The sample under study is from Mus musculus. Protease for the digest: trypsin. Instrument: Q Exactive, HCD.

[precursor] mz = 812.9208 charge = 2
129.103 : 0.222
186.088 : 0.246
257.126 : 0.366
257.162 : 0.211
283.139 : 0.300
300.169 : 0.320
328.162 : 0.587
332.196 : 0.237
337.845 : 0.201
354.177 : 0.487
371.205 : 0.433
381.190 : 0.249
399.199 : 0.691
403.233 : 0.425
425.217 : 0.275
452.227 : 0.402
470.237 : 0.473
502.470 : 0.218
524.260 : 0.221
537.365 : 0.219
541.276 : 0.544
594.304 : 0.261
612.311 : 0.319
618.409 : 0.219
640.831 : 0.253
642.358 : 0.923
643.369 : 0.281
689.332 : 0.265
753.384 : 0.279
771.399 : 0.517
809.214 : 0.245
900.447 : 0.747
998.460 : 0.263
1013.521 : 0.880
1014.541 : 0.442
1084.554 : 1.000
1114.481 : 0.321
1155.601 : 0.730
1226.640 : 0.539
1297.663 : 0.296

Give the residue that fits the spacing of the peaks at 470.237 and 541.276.
A residue mass of 71.037, that of alanine (A), matches the observed gap of 71.039.

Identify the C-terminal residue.
Lysine (K)

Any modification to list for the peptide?
None.

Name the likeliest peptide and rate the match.
GAGAAAAAALEEPAAAGQK
Confidence in the match: 0.99
Other candidates: -

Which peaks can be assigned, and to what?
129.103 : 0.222 y1-H2O
186.088 : 0.246 b3
257.126 : 0.366 b4
257.162 : 0.211 y2-H2O
283.139 : 0.300 none
300.169 : 0.320 a5
328.162 : 0.587 b5
332.196 : 0.237 y3
337.845 : 0.201 none
354.177 : 0.487 none
371.205 : 0.433 a6
381.190 : 0.249 b6-H2O
399.199 : 0.691 b6
403.233 : 0.425 y4
425.217 : 0.275 none
452.227 : 0.402 b7-H2O
470.237 : 0.473 b7
502.470 : 0.218 none
524.260 : 0.221 none
537.365 : 0.219 none
541.276 : 0.544 b8
594.304 : 0.261 b9-H2O
612.311 : 0.319 b9
618.409 : 0.219 none
640.831 : 0.253 y14-NH3^2
642.358 : 0.923 y7
643.369 : 0.281 none
689.332 : 0.265 none
753.384 : 0.279 y8-H2O
771.399 : 0.517 y8
809.214 : 0.245 none
900.447 : 0.747 y9
998.460 : 0.263 none
1013.521 : 0.880 y10
1014.541 : 0.442 none
1084.554 : 1.000 y11
1114.481 : 0.321 none
1155.601 : 0.730 y12
1226.640 : 0.539 y13
1297.663 : 0.296 y14

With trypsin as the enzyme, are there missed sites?
No missed cleavages.

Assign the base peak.
The ion at m/z 1084.554 is y11, corresponding to the last 11 residues (ALEEPAAAGQK), charge 1+.

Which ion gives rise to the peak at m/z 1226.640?
m/z 1226.640, ion y13, the last 13 residues (AAALEEPAAAGQK), charge 1+.

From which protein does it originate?
Diacylglycerol kinase iota (Dgki, D3YWQ0), residues 89 to 107.